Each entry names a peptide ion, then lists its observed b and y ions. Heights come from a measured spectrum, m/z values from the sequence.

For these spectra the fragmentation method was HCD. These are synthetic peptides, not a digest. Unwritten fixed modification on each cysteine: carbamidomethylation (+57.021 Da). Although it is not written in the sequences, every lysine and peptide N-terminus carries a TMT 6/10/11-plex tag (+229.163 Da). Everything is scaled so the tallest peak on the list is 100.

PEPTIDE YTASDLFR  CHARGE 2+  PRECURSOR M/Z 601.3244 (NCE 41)
175.12=68% <y1>
322.19=9% <y2>
393.23=22% <b1>
435.27=64% <y3>
494.28=15% <b2>
550.30=3% <y4>
565.32=12% <b3>
637.33=3% <y5>
652.35=8% <b4>
708.37=7% <y6>
767.38=100% <b5>
809.42=13% <y7>
880.46=12% <b6>
1027.53=7% <b7>

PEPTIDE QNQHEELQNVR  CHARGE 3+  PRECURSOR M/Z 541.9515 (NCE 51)
175.12=53% <y1>
274.19=13% <y2>
358.23=99% <b1>
369.20=13% <b4^2>
388.23=9% <y3>
433.72=13% <b5^2>
472.27=100% <b2>
498.24=7% <b6^2>
516.29=10% <y4>
600.33=77% <b3>
629.37=21% <y5>
737.39=4% <b4>
758.42=16% <y6>
887.46=12% <y7>
1024.52=1% <y8>

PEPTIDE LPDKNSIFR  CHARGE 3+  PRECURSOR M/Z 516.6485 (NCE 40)
175.12=68% <y1>
322.19=9% <y2>
343.25=69% <b1>
435.27=5% <y3>
440.31=1% <b2>
456.80=25% <b4^2>
497.31=57% <y6^2>
513.82=32% <b5^2>
522.30=9% <y4>
554.82=5% <y7^2>
555.33=34% <b3>
557.34=58% <b6^2>
603.35=100% <y8^2>
613.88=12% <b7^2>
636.35=7% <y5>
687.41=14% <b8^2>
993.60=3% <y6>
1108.63=2% <y7>
1205.68=9% <y8>

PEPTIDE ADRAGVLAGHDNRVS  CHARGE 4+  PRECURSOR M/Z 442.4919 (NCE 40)
106.05=4% <y1>
205.12=2% <y2>
286.67=11% <b3^2>
301.21=7% <b1>
322.19=2% <b4^2>
350.70=24% <b5^2>
361.22=6% <y3>
364.18=33% <y6^2>
392.69=9% <y7^2>
400.23=57% <b6^2>
416.23=25% <b2>
428.21=6% <y8^2>
431.57=7% <b11^3>
456.78=65% <b7^2>
469.58=5% <b12^3>
475.26=83% <y4>
492.30=52% <b8^2>
520.81=100% <b9^2>
590.29=74% <y5>
646.85=4% <b11^2>
700.39=4% <b5>
703.87=3% <b12^2>
727.35=7% <y6>
784.37=10% <y7>
799.46=10% <b6>
855.41=6% <y8>
912.55=4% <b7>

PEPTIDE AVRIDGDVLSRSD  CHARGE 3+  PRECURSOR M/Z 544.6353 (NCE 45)
134.04=8% <y1>
221.08=11% <y2>
278.69=24% <b3^2>
301.21=29% <b1>
335.23=2% <b4^2>
377.18=4% <y3>
392.75=43% <b5^2>
400.28=25% <b2>
421.26=4% <b6^2>
464.21=16% <y4>
478.77=100% <b7^2>
528.31=16% <b8^2>
556.38=2% <b3>
577.29=17% <y5>
584.85=7% <b9^2>
616.82=1% <y11^2>
628.36=11% <b10^2>
676.36=32% <y6>
791.39=3% <y7>
848.41=22% <y8>
956.54=7% <b7>
963.44=9% <y9>
1055.60=4% <b8>
1076.52=4% <y10>

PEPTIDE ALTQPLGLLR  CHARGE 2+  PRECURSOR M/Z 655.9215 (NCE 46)
175.12=98% <y1>
288.20=10% <y2>
301.21=79% <b1>
401.29=4% <y3>
414.29=51% <b2>
458.31=11% <y4>
515.34=48% <b3>
571.39=7% <y5>
643.40=100% <b4>
668.45=31% <y6>
740.45=4% <b5>
796.50=5% <y7>
853.53=10% <b6>
897.55=11% <y8>
910.56=17% <b7>
1010.64=9% <y9>
1023.64=2% <b8>